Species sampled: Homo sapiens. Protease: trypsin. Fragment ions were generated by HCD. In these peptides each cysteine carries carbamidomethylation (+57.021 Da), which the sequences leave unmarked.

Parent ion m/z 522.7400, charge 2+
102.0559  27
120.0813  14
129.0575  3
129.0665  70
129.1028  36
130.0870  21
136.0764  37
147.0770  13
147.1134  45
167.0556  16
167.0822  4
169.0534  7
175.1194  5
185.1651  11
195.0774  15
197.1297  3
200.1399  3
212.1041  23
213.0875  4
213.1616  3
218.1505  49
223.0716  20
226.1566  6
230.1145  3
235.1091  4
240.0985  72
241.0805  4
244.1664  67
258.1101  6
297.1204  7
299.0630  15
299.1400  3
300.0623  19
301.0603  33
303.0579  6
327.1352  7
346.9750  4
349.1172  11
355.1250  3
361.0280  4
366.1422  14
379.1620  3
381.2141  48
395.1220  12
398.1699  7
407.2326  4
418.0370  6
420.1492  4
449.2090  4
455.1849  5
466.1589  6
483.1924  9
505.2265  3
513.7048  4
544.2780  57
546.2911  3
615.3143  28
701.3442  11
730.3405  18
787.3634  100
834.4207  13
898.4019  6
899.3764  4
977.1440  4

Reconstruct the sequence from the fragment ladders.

At charge 2+, a precursor m/z of 522.7400 gives a neutral mass of 1043.465 Da.

y ions, from the C-terminus, starting at water plus a proton (19.018):
y1 147.1134: +128.0956 = K
y2 218.1505: +71.0371 = A
y3 381.2141: +163.0636 = Y
y4 544.2780: +163.0639 = Y
y5 615.3143: +71.0363 = A
y6 730.3405: +115.0262 = a gap consistent with D
y7 787.3634: +57.0229 = G
Remainder from the last y ion to MH+: 257.11 = a gap (could be A + W, or E + Q, in either order)

These steps get as far as [257.11]G[115.0262]AYYAK, leaving the gaps open.

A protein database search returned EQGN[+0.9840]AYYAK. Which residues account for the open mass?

- EQ: calculated 257.101, observed 257.11
- N[+0.9840]: calculated 115.027, observed 115.0262
The whole peptide comes to 1043.456 Da, against 1043.465 measured.

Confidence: firm
What each peak is: {"y7": 787.3634, "b2-H2O": 240.0985, "y4": 544.2780, "y2": 218.1505, "y3": 381.2141, "y1": 147.1134, "Y immonium": 136.0764, "y1-H2O": 129.1028, "y5": 615.3143, "a1": 102.0559, "y1-NH3": 130.0870, "y6": 730.3405, "int. YY": 327.1352, "int. AYY": 398.1699, "b3-H2O": 297.1204, "b2": 258.1101, "y8-NH3": 898.4019, "int. AY": 235.1091, "b2-NH3": 241.0805, "int. YY-CO": 299.1400, "y2-H2O": 200.1399, "a2": 230.1145}